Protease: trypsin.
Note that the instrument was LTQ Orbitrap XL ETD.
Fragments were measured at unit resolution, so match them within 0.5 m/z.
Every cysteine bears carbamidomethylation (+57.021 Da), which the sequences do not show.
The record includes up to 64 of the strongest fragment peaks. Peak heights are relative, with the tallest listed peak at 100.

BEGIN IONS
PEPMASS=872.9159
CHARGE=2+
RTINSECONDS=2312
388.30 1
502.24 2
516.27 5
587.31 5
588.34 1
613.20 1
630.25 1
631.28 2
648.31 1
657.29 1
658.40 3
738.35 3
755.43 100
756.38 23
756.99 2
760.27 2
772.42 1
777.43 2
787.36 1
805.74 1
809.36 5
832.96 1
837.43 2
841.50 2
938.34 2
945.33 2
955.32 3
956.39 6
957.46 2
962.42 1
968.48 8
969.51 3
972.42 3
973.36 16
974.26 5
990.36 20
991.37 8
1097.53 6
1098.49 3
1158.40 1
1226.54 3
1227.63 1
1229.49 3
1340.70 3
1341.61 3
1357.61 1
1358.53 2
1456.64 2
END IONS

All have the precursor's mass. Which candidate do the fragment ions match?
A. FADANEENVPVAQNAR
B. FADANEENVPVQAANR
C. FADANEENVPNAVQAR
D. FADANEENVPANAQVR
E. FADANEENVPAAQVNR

Answer E: FADANEENVPAAQVNR. The number of matched b and y ions is 9 for A, 10 for B, 9 for C, 11 for D and 16 for E.

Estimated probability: 0.99
Ions assigned:
y_7: 755.43
y_7 iso1: 756.38
b_9: 990.36
b_9-17: 973.36
y_9: 968.48
b_9 iso1: 991.37
y_10: 1097.53
y_5: 587.31
b_9-17 iso1: 974.26
y_4: 516.27
b_9-18: 972.42
y_11: 1226.54
y_10 iso1: 1098.49
y_9 iso1: 969.51
b_12: 1229.49
y_12 iso1: 1341.61
y_12: 1340.70
y_6: 658.40
y_7-17: 738.35
b_6-17: 631.28
b_14: 1456.64
b_7-17: 760.27
b_13: 1357.61
y_11 iso1: 1227.63
y_5 iso1: 588.34